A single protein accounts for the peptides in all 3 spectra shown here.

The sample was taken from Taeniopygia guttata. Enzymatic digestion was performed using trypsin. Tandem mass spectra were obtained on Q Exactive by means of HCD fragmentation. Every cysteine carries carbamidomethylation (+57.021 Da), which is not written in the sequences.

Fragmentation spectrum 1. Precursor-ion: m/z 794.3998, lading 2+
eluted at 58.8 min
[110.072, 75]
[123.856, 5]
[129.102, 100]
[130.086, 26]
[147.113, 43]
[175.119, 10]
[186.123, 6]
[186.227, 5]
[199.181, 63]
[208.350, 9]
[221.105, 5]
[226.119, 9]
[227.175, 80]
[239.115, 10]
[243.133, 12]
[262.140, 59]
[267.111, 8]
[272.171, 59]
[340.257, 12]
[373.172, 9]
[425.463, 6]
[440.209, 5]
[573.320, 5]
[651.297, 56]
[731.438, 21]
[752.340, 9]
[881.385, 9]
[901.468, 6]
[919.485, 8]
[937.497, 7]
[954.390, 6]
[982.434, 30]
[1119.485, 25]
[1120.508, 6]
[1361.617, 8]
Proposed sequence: LLLEHTETPYEDK - 99%
What each peak is: 147.11 is y1 | 262.14 is y2 | 651.30 is y5 | 752.34 is y6 | 881.39 is y7 | 982.43 is y8 | 1119.49 is y9 | 1361.62 is y11 | 227.18 is b2 | 340.26 is b3 | 937.50 is b8 | 129.10 is y1-H2O | 130.09 is y1-NH3 | 373.17 is y3-H2O | 919.49 is b8-H2O | 199.18 is a2 | 221.11 is internal HT-H2O | 239.12 is internal HT | 243.13 is internal LE | 267.11 is internal EH | 110.07 is immonium H

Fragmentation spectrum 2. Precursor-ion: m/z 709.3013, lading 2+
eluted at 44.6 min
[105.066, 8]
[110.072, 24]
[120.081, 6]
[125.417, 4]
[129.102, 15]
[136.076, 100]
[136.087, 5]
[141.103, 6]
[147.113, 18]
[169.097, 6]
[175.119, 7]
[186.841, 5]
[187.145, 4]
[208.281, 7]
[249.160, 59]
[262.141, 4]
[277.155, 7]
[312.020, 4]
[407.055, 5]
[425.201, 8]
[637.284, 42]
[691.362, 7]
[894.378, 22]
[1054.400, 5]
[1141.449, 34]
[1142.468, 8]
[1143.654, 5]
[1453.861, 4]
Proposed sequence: LYSCGEAPDYDK - 99%
What each peak is: 147.11 is y1 | 262.14 is y2 | 425.20 is y3 | 637.28 is y5 | 894.38 is y8 | 1054.40 is y9 | 1141.45 is y10 | 277.16 is b2 | 129.10 is y1-H2O | 249.16 is a2 | 141.10 is internal AP-CO | 169.10 is internal AP | 136.08 is immonium Y

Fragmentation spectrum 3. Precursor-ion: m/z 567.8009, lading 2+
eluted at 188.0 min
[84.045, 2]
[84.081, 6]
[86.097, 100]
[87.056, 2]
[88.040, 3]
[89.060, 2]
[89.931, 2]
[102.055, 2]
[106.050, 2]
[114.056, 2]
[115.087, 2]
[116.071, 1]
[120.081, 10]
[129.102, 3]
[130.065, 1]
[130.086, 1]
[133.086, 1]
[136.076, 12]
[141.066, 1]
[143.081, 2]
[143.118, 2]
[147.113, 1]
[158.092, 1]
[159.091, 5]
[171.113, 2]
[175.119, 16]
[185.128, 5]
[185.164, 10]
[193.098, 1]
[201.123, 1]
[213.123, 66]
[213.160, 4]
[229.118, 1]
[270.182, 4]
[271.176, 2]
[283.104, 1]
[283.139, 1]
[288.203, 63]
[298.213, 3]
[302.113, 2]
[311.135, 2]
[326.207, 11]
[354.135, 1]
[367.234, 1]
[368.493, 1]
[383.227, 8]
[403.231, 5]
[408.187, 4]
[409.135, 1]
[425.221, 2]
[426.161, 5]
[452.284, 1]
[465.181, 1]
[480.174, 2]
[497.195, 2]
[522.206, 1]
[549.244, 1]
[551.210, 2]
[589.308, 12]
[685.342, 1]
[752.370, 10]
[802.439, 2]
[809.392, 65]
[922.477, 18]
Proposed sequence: [Acetyl]-AVLGYWDIR - 99%
What each peak is: 175.12 is y1 | 288.20 is y2 | 403.23 is y3 | 589.31 is y4 | 752.37 is y5 | 809.39 is y6 | 922.48 is y7 | 114.06 is b1 | 213.12 is b2 | 326.21 is b3 | 383.23 is b4 | 158.09 is y1-NH3 | 271.18 is y2-NH3 | 185.13 is a2 | 298.21 is a3 | 143.12 is internal LG-CO | 171.11 is internal LG | 185.16 is internal VL-CO | 201.12 is internal DI-CO | 213.16 is internal VL | 229.12 is internal DI | 270.18 is internal VLG | 302.11 is internal WD | 86.10 is immonium L/I | 88.04 is immonium D | 136.08 is immonium Y | 159.09 is immonium W

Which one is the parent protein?
Glutathione S-transferase (LOC115490595, A0A674G974).

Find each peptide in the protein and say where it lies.
AVLGYWDIR (2-10), LLLEHTETPYEDK (18-30), LYSCGEAPDYDK (31-42).

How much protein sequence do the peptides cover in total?
They cover 34 of 219 residues (16%).